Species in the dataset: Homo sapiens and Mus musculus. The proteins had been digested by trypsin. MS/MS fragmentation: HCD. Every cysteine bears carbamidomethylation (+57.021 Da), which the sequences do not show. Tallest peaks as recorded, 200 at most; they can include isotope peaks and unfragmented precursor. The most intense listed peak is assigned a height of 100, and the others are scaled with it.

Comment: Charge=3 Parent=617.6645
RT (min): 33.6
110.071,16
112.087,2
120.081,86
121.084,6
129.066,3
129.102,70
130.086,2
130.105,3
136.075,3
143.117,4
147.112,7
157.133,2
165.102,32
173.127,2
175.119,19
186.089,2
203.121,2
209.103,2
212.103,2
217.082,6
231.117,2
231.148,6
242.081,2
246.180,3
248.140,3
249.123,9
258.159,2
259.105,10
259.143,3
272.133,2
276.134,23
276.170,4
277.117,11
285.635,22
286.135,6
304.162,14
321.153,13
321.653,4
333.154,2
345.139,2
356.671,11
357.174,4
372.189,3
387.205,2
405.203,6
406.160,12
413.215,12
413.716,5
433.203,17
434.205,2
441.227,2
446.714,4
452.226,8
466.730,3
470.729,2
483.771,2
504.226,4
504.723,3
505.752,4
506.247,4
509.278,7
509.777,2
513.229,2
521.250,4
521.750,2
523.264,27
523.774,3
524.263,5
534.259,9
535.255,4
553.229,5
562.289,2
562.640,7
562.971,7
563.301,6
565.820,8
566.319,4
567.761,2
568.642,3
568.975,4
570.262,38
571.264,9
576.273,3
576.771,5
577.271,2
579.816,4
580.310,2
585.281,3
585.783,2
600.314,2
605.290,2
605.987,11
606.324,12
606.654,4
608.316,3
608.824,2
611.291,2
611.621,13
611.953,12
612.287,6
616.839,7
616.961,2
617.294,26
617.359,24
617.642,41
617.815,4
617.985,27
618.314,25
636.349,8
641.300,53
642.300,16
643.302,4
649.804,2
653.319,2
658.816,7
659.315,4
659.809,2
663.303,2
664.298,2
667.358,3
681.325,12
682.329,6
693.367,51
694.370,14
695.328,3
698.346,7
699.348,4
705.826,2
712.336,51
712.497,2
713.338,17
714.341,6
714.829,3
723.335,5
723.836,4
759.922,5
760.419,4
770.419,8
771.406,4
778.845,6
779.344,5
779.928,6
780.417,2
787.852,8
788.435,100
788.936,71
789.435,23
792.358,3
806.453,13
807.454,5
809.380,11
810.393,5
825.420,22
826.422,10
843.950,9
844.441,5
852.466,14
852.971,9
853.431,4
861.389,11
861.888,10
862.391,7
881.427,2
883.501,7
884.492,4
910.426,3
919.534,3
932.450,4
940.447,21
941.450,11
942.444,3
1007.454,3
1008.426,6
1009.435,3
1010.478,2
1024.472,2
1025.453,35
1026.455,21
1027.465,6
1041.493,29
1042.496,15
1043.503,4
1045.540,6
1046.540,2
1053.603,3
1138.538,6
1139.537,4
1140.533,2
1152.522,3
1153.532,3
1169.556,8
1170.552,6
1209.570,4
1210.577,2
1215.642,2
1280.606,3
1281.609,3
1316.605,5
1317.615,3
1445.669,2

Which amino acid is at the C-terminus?
Arginine (R)

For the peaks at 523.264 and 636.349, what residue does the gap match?
Subtraction gives 113.085, which matches the residue mass of leucine or isoleucine (L/I) (113.084).

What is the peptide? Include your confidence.
FQGGKREELIGIAYNR (high)

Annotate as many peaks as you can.
immonium R-NH3 = 112.087 | immonium F = 120.081 | immonium F 13C = 121.084 | immonium Y = 136.075 | y1 = 175.119 | a2 = 248.140 | b2-NH3 = 259.105 | y2-NH3 = 272.133 | b2 = 276.134 | b3 = 333.154 | y3 = 452.226 | b8^2 = 466.730 | y4 = 523.264 | y4 13C = 524.263 | y15^3 = 568.642 | y15^3 13C = 568.975 | b10^2 = 579.816 | y10-H2O^2 = 580.310 | b11^2 = 608.316 | b11^2 13C = 608.824 | y5 = 636.349 | y11^2 = 667.358 | y6 = 693.367 | y6 13C = 694.370 | y13^2 = 759.922 | y13^2 13C = 760.419 | y14-NH3^2 = 779.928 | y14^2 = 788.435 | y14^2 13C = 788.936 | y14^2 13C2 = 789.435 | y7 = 806.453 | y7 13C = 807.454 | y15-NH3^2 = 843.950 | y15^2 = 852.466 | y15^2 13C = 852.971 | y8 = 919.534 | b8 = 932.450 | b9 = 1045.540 | b9 13C = 1046.540 | b11 = 1215.642
Apparently also in the isolation window: KFEEFQTDLAAHEER, 3+, precursor 617.30. Ions: b2 = 276.170 | y2 = 304.162 | y3 = 433.203 | b4 = 534.259 | y4 = 570.262 | y5 = 641.300 | b5 = 681.325 | y6 = 712.336 | b6 = 809.380 | y7 = 825.420 | b7 = 910.426 | y8 = 940.447 | b8 = 1025.453 | y9 = 1041.493 | b9 = 1138.538 | y10 = 1169.556 | b10 = 1209.570 | b11 = 1280.606 | y12 = 1445.669